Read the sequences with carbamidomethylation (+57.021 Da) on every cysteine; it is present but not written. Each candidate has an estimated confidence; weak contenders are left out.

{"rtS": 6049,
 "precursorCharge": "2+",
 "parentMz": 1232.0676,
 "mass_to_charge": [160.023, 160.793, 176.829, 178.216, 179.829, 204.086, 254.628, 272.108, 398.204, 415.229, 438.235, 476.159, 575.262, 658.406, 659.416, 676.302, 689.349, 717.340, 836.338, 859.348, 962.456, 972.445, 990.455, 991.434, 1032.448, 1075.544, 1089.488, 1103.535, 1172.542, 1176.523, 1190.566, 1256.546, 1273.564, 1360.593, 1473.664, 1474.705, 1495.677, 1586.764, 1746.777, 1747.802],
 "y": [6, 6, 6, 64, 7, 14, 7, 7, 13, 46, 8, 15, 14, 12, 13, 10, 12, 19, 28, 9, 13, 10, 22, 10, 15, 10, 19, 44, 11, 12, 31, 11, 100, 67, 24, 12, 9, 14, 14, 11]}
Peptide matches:
1. KCEWLCLLSPSGPVCTCPNGK [very strong]
PTMs: only the fixed ones | Formula: C104H167N29O32S4 | Mass error: -0.3 ppm | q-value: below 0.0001 | From protein: Prolow-density lipoprotein receptor-related protein 1 (LRP1, Q07954) | Position in protein: 4155-4175 | Protein's organism: Homo sapiens | Residues the ladder does not order: K1-L5, P13-V14, P18-K21
Peak assignments:
mz,ion
415.23,y4
575.26,y5
676.30,y6
836.34,y7
1032.45,y9
1089.49,y10
1176.52,y11
1273.56,y12
1360.59,y13
1473.66,y14
1586.76,y15
1746.78,y16
717.34,b5
990.46,b7
1103.54,b8
1190.57,b9
398.20,y4-NH3
1256.55,y12-NH3
272.11,b2-NH3
859.35,b6-H2O
972.45,b7-H2O
1172.54,b9-H2O
962.46,a7
1075.54,a8
438.24,int(PSGPV)
476.16,int(CEW)

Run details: The material is from Homo sapiens. The sample: material: retinal pigment epithelium, organelle-enriched fraction; clinical group: early AMD (Minnesota Grading System stage 2). The digest was prepared with trypsin. Note that the instrument was Orbitrap Fusion Lumos.